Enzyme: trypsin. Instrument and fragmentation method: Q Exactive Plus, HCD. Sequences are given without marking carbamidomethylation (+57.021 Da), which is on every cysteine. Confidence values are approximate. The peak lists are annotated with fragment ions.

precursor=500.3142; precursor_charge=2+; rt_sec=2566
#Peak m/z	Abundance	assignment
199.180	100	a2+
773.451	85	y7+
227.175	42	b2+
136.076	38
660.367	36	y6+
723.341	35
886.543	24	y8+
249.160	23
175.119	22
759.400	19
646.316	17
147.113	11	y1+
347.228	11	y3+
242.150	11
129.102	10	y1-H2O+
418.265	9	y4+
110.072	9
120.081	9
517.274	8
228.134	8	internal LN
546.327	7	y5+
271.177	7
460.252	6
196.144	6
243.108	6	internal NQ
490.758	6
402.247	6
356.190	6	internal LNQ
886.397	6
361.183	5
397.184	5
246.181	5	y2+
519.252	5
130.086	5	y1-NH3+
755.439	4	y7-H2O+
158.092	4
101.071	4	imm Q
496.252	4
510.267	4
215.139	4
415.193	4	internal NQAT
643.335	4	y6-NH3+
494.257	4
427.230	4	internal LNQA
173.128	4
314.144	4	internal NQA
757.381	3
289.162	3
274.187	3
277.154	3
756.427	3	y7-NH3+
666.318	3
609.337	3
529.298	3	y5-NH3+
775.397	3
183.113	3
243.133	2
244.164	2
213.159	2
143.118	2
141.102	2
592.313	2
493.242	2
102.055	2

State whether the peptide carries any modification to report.
No, none to report.

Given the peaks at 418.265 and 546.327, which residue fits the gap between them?
Subtraction gives 128.062, which matches the residue mass of glutamine (Q) (128.059).

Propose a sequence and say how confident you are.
{"ILLNQATVK": "near certain"}